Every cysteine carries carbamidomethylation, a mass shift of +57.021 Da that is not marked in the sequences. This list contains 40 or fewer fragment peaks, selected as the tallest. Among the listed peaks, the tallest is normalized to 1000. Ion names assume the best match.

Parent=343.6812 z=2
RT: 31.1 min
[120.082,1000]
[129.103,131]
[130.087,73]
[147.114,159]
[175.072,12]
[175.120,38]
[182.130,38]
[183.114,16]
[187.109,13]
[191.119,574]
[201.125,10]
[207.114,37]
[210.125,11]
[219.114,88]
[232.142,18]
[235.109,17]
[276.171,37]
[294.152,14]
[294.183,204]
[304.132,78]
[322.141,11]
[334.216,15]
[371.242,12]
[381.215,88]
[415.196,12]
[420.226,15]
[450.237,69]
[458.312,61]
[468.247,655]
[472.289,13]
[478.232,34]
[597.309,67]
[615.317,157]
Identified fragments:
| m/z | ion |
|---|---|
| 147.114 | y1 |
| 294.183 | y2 |
| 381.215 | y3 |
| 468.247 | y4 |
| 615.317 | y5 |
| 219.114 | b2 |
| 129.103 | y1-H2O |
| 130.087 | y1-NH3 |
| 276.171 | y2-H2O |
| 450.237 | y4-H2O |
| 597.309 | y5-H2O |
| 191.119 | a2 |
| 175.072 | int(SS) |
| 207.114 | int(FS-CO) |
| 235.109 | int(FS) |
| 304.132 | int(FSS-H2O) |
| 322.141 | int(FSS) |
| 120.082 | imm F |
Best hit: AFSSFK, almost certain, 99%
Modifications: none; Chemical formula: C33H47N7O9; Calculated mass: 685.3435 Da; Share of listed intensity explained: 92%

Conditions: The sample comes from Homo sapiens. The protease used was trypsin. The fragments were produced by HCD.